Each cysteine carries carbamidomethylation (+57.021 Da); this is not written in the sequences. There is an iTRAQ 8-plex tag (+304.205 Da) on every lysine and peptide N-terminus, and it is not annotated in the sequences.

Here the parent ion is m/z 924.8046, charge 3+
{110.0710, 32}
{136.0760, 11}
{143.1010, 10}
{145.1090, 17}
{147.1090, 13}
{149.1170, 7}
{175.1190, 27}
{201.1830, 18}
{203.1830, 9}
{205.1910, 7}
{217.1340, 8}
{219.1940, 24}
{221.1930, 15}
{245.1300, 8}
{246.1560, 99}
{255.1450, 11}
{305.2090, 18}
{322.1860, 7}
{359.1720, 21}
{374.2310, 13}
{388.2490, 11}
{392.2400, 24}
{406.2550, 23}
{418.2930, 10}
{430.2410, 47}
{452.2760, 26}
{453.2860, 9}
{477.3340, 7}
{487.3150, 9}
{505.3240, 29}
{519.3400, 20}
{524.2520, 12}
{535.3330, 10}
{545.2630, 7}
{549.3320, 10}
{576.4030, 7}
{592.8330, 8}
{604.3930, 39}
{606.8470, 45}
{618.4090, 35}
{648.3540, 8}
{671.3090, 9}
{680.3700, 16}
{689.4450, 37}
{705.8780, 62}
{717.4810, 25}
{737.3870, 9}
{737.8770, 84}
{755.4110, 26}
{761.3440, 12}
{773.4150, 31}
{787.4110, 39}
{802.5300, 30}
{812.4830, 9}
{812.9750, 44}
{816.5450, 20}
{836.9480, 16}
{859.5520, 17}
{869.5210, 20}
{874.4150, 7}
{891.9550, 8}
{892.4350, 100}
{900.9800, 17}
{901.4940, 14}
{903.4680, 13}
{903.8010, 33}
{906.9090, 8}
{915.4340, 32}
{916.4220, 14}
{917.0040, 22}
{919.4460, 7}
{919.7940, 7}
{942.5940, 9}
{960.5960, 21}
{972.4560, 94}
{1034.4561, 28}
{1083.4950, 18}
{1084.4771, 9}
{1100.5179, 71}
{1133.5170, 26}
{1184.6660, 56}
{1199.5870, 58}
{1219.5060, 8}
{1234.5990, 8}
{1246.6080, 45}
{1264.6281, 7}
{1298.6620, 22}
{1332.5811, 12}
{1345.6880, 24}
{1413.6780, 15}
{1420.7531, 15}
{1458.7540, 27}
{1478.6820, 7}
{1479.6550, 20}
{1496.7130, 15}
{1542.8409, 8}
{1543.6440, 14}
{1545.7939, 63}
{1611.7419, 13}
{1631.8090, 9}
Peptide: TLVAIGTHDM(ox)DVVQGPFFYDAR (confident)
Modified residues: oxidation on M10 | Monoisotopic mass: 2771.3896 Da | Bonds covered: 19 of 21 | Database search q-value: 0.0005
Marked peaks:
| m/z | ion |
|---|---|
| 175.1190 | y1 |
| 246.1560 | y2 |
| 524.2520 | y4 |
| 671.3090 | y5 |
| 915.4340 | y7 |
| 972.4560 | y8 |
| 1100.5179 | y9 |
| 1199.5870 | y10 |
| 1298.6620 | y11 |
| 1413.6780 | y12 |
| 906.9090 | y15²⁺ |
| 406.2550 | b1 |
| 519.3400 | b2 |
| 618.4090 | b3 |
| 689.4450 | b4 |
| 802.5300 | b5 |
| 859.5520 | b6 |
| 960.5960 | b7 |
| 549.3320 | b8²⁺ |
| 606.8470 | b9²⁺ |
| 680.3700 | b10²⁺ |
| 737.8770 | b11²⁺ |
| 787.4110 | b12²⁺ |
| 836.9480 | b13²⁺ |
| 900.9800 | b14²⁺ |
| 1083.4950 | y9-NH3 |
| 1496.7130 | y13-CH4SO |
| 1611.7419 | y14-CH4SO |
| 942.5940 | b7-H2O |
| 891.9550 | b14-H2O²⁺ |
| 903.4680 | prec-CH4SO³⁺ |
| 217.1340 | internal PF-CO |
| 245.1300 | internal PF |
| 110.0710 | imm. H |
| 136.0760 | imm. Y |
| 903.8010 | prec-CH4SO³⁺ isotope |

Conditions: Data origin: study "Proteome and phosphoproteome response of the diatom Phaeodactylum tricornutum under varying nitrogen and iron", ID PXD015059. The sample material stems from Phaeodactylum tricornutum. Experimental condition: material: cells. The peptides result from digestion with trypsin. These spectra were measured on LTQ Orbitrap Velos.